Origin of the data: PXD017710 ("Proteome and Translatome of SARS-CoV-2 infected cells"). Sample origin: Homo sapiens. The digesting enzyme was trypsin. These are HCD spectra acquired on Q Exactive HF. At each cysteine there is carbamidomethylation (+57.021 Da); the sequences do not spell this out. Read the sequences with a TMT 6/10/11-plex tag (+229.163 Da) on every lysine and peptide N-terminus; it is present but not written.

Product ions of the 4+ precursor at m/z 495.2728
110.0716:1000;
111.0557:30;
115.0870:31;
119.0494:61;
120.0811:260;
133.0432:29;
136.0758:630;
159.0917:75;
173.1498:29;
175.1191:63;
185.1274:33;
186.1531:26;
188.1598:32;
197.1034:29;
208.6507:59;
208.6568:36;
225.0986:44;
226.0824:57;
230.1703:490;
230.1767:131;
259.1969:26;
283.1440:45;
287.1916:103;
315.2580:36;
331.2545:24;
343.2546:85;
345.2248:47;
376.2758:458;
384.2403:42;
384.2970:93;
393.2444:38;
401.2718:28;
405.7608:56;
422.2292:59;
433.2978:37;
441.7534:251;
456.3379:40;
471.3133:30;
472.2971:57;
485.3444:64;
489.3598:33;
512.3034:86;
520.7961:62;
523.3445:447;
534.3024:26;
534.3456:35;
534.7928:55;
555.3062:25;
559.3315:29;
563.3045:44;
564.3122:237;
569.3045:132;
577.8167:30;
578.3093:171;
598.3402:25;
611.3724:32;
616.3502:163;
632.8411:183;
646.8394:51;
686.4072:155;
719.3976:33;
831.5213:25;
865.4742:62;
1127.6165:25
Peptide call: GPQVRDWSHYFK, 99%
Modifications: only the fixed ones
Chemical formula: C87[13C]8H138N22[15N]2O22
Error: -0.3 ppm
Matched intensity: 66%
Source protein: Keratin, type I cytoskeletal 18 (KRT18, P05783)
Residues: 120-131
Taxon: Homo sapiens
Interpreted peaks:
m/z 110.0716: immonium H
m/z 120.0811: immonium F
m/z 136.0758: immonium Y
m/z 159.0917: immonium W
m/z 197.1034: internal SH-CO
m/z 225.0986: internal SH
m/z 230.1703: tag ion
m/z 259.1969: a1
m/z 287.1916: b1
m/z 376.2758: y1
m/z 384.2403: b2
m/z 441.7534: b6(2+)
m/z 512.3034: b3
m/z 523.3445: y2
m/z 534.7928: b7(2+)
m/z 569.3045: b8-H2O(2+)
m/z 578.3093: b8(2+)
m/z 611.3724: b4
m/z 646.8394: b9(2+)
m/z 686.4072: y3
m/z 865.4742: b6-NH3